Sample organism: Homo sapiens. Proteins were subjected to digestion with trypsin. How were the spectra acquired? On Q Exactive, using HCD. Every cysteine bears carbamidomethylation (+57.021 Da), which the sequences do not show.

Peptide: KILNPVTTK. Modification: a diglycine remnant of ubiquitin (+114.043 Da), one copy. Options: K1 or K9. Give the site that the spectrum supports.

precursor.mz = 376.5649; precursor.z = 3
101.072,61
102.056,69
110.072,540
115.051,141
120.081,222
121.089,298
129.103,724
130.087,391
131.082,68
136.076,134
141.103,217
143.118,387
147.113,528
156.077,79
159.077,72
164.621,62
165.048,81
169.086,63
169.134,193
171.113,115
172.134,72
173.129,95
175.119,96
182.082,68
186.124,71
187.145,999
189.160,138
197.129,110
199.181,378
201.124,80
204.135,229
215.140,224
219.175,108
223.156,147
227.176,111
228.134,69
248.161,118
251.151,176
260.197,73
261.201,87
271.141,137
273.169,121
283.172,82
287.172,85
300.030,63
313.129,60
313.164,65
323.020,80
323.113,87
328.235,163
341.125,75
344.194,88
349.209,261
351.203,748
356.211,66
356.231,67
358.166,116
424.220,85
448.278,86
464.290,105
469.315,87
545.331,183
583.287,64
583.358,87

It sits on K1: K[+114.0429]ILNPVTTK. y1 at 147.113, y3 at 349.209 and y5 at 545.331 will fit K1 but will not fit K9.

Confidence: secure, 99%
Ion assignments: 129.103: y1-H2O, 147.113: y1, 130.087: y1-NH3, 349.209: y3, 545.331: y5, 328.235: a2, 273.169: y5^2+, 248.161: y2, 583.358: b4, 469.315: b3, 448.278: y4, 356.231: b2